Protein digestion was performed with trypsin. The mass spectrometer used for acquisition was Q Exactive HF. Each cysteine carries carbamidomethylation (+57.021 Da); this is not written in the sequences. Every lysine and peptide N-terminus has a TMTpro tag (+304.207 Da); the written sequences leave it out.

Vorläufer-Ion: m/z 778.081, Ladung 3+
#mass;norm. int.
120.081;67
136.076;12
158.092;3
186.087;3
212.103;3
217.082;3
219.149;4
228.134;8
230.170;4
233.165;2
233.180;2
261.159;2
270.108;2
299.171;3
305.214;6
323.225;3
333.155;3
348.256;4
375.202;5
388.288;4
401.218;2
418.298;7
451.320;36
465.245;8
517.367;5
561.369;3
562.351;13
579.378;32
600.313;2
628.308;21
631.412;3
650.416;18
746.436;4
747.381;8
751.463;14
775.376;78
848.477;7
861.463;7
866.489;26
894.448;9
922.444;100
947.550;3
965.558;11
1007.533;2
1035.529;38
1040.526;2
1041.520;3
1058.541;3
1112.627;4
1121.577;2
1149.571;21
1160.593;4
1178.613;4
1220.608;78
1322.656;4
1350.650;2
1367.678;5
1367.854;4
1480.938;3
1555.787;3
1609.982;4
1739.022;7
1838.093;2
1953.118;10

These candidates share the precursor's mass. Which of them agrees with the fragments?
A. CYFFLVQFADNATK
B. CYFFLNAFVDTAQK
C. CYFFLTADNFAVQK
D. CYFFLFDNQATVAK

B; CYFFLNAFVDTAQK.

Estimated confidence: 0.99
Assigned peaks: [(120.081, "imm. F"), (136.076, "imm. Y"), (158.092, "NA-CO internal"), (186.087, "NA internal"), (217.082, "DT internal"), (228.134, "LN internal"), (233.165, "FL-CO internal"), (261.159, "FL internal"), (299.171, "LNA internal"), (305.214, "whole tag"), (333.155, "NAF internal"), (375.202, "FLN internal"), (451.320, "y_1"), (465.245, "b_1"), (561.369, "y_2-H2O"), (562.351, "y_2-NH3"), (579.378, "y_2"), (600.313, "a_2"), (628.308, "b_2"), (650.416, "y_3"), (747.381, "a_3"), (751.463, "y_4"), (775.376, "b_3"), (848.477, "y_5-H2O"), (866.489, "y_5"), (894.448, "a_4"), (922.444, "b_4"), (947.550, "y_6-H2O"), (965.558, "y_6"), (1007.533, "a_5"), (1035.529, "b_5"), (1112.627, "y_7"), (1121.577, "a_6"), (1149.571, "b_6"), (1220.608, "b_7"), (1350.650, "b_8-NH3"), (1367.678, "b_8")]